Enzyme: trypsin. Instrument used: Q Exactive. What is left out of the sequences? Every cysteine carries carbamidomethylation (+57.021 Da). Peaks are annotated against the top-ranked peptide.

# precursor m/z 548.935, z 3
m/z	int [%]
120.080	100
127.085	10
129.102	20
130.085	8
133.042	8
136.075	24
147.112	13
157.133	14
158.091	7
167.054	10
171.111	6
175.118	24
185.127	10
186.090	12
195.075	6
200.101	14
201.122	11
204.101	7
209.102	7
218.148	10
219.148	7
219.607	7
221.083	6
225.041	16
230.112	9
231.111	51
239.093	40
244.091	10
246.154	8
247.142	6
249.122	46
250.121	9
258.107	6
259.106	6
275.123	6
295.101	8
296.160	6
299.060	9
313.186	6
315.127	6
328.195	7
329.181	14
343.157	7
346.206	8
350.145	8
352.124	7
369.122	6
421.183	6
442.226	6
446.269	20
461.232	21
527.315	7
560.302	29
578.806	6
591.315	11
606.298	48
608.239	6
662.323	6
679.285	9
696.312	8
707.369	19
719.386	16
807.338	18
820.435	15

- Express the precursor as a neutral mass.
  Applying (m/z − 1.00728) × 3 yields 1643.783 Da.

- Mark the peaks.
  immonium F = 120.080, y1-H2O = 129.102, y1-NH3 = 130.085, y1 = 147.112, y2-NH3 = 201.122, y2 = 218.148, a2 = 249.122, b2-H2O = 259.106, internal-AQL = 313.186, internal-DQA = 315.127, y3-H2O = 328.195, y3-NH3 = 329.181, internal-VDQ = 343.157, y3 = 346.206, internal-PDH = 350.145, internal-PDHA = 421.183, y4 = 461.232, y5 = 560.302, y10++ = 578.806, b5-H2O = 608.239, internal-PDHAQL = 662.323, b6-H2O = 679.285, y6 = 707.369, b7-H2O = 807.338

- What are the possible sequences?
  EFPDHAQLFVDQAK
Assignment confidence: 0.99

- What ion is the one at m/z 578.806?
  That's y10++ at m/z 578.806, in other words the last 10 residues (HAQLFVDQAK), charge 2+.

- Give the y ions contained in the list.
  y1, y2, y3, y4, y5, y6 and y10.